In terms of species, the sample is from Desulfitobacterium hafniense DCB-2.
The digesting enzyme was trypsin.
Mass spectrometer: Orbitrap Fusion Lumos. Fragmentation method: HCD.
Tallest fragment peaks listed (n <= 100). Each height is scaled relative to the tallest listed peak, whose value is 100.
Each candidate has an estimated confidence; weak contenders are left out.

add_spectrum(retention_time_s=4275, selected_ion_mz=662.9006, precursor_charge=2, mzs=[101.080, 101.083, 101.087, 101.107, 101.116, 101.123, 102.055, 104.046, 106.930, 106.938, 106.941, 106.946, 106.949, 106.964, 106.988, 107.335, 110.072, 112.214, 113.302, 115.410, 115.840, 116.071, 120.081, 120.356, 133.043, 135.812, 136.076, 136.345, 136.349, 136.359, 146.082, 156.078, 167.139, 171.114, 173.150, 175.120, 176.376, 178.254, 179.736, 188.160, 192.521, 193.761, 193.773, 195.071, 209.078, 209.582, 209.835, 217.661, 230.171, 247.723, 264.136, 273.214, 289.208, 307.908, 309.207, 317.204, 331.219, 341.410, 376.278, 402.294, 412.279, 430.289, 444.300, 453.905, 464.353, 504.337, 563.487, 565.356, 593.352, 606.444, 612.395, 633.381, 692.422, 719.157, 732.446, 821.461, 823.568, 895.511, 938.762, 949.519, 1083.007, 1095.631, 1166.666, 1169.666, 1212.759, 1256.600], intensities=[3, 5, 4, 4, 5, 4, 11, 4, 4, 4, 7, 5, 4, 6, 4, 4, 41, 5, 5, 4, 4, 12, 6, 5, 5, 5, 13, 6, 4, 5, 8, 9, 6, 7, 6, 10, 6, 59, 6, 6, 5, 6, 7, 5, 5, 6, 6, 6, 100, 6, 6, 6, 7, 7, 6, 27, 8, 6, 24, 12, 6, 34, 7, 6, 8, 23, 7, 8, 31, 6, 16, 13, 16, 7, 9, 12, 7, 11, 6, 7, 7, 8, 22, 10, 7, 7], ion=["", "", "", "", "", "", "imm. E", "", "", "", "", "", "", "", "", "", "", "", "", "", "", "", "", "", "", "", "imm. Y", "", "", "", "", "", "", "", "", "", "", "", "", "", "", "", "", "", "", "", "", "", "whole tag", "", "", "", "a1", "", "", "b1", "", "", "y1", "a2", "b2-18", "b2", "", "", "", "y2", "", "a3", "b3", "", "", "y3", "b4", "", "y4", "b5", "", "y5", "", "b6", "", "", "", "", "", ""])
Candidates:
1. [TMT6plex]-SIYVEQK[TMT6plex], 99%
Modified residues: a TMT 6/10/11-plex tag on the N-terminus and a TMT 6/10/11-plex tag on K7
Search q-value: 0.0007
Protein: phospholipase D (Dhaf_2987, B8FYT7)
Position in protein: 64-70
Species: Desulfitobacterium hafniense
Measured neutral mass: 1323.787 Da